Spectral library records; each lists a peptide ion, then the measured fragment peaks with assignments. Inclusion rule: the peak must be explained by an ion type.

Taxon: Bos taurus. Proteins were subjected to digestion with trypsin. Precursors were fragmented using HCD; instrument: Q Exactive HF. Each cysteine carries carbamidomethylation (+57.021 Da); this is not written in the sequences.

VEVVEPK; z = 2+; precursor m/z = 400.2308
129.102 [16] [y1-H2O+]
130.085 [4] [y1-NH3+]
147.113 [12] [y1+]
171.149 [4] [VV-CO internal]
199.145 [4] [VV internal]
201.123 [41] [a2+]
226.155 [15] [y2-H2O+]
229.118 [31] [b2+]
244.166 [100] [y2+]
328.187 [6] [b3+]
355.198 [19] [y3-H2O+]
373.212 [5] [y3+]
472.276 [10] [y4+]
571.343 [27] [y5+]
682.372 [5] [y6-H2O+]
700.385 [20] [y6+]
Confidence: secure

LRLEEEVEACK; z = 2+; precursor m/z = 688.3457
129.102 [100] [y1-H2O+]
130.085 [25] [y1-NH3+]
147.113 [68] [y1+]
307.141 [46] [y2+]
378.178 [31] [y3+]
770.401 [51] [b6+]
869.473 [35] [b7+]
998.510 [81] [b8+]
1041.556 [30] [a9+]
1069.541 [66] [b9+]
Confidence: secure